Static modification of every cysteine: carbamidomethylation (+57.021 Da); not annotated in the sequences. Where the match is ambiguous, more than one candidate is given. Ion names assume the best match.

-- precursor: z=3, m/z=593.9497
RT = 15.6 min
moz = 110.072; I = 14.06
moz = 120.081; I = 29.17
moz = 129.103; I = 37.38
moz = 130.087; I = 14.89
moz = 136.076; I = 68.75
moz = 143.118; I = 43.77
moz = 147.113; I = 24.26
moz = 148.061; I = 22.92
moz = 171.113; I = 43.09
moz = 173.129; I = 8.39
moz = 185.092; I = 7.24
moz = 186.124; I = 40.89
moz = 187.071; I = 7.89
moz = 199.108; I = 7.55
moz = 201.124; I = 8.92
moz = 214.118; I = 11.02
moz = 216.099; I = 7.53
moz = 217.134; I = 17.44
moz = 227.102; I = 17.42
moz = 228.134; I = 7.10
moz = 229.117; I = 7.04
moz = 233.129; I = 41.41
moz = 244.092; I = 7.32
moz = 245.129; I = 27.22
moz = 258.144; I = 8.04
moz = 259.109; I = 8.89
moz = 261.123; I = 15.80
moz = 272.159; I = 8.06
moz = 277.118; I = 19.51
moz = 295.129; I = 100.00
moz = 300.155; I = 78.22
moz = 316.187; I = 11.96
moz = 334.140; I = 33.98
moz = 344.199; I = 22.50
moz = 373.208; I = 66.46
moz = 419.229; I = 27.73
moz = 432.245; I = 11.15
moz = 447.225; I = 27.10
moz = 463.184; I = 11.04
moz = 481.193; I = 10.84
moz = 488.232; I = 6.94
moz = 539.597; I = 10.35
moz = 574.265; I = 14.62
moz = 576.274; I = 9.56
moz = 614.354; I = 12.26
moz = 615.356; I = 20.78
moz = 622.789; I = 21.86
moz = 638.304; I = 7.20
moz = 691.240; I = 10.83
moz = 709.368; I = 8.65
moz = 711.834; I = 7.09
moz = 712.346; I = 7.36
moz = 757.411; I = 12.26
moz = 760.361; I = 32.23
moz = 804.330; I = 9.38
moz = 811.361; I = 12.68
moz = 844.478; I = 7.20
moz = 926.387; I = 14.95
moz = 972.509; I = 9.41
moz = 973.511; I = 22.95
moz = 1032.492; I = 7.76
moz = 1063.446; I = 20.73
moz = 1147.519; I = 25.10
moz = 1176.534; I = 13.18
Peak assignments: 147.11 is y1 +K | 373.21 is y3 +PE | 488.23 is y4 +D | 811.36 is y7 +AHD | 926.39 is y8 +D | 1063.45 is y9 +H | 1176.53 is y10 +L | 638.30 is y11(2+) +V | 711.83 is y12(2+) +F | 760.36 is y13(2+) +P | 539.60 is y14(3+) +P | 261.12 is b2 +YP | 129.10 is y1-H2O | 130.09 is y1-NH3 | 258.14 is y2-H2O | 233.13 is a2 | 344.20 is PFV internal | 709.37 is PFVLHD internal | 110.07 is imm(H) | 120.08 is imm(F) | 136.08 is imm(Y)
Candidate: YPPFVLHDAHDDPEK
Reliability: very high, 99%
Modifications: none
Molecular formula: C82H114N20O25
Monoisotopic mass: 1778.8264 Da
Precursor error: +0.5 ppm
Share of listed intensity explained: 36%
Bonds covered: 11 of 14
Protein: Respiratory growth induced protein 2 (RGI2, P40188)
Protein positions: 56-70
Measured neutral mass: 1778.827 Da
Residues whose order the peaks leave open: A9-D11, P13-E14

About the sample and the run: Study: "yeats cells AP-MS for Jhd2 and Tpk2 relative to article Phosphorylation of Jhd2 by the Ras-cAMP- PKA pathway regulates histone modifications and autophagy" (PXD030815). Sample: Saccharomyces cerevisiae. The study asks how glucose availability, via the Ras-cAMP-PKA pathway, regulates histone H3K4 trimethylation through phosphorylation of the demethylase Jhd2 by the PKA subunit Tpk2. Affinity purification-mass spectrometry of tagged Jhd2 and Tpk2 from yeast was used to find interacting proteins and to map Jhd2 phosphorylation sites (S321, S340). Sample conditions: material: affinity-purified protein complexes from cell lysate; medium: YPD rich medium; time: grown to OD600 1.0; extract: anti-FLAG or IgG bead affinity purification, on-bead trypsin digest. The proteins had been digested by trypsin. Instrument: Q Exactive HF, HCD.